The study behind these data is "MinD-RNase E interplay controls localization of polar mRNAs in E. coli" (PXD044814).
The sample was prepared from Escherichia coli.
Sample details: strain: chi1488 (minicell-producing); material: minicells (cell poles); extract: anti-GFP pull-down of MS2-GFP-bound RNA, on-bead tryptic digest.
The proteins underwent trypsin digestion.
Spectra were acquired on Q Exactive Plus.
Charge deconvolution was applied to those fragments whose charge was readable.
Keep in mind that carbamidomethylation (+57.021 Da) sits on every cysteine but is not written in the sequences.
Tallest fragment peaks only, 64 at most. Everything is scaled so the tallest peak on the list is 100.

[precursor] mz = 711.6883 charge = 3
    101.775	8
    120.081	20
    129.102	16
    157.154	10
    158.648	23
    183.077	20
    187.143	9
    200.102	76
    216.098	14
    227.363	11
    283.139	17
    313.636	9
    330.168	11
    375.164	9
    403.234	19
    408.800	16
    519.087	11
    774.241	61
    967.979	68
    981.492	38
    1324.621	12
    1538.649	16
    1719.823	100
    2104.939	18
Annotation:
| m/z | ion |
|---|---|
| 403.234 | y4 |
| 981.492 | y9 |
| 1719.823 | y15 |
| 200.102 | b2 +AQ |
| 129.102 | y1-H2O |
| 183.077 | b2-NH3 |
| 283.139 | b3-H2O |
| 120.081 | F immonium |
Candidate: AQTISFEDFITYKGEQGAK (60%)
Measured neutral mass: 2132.043 Da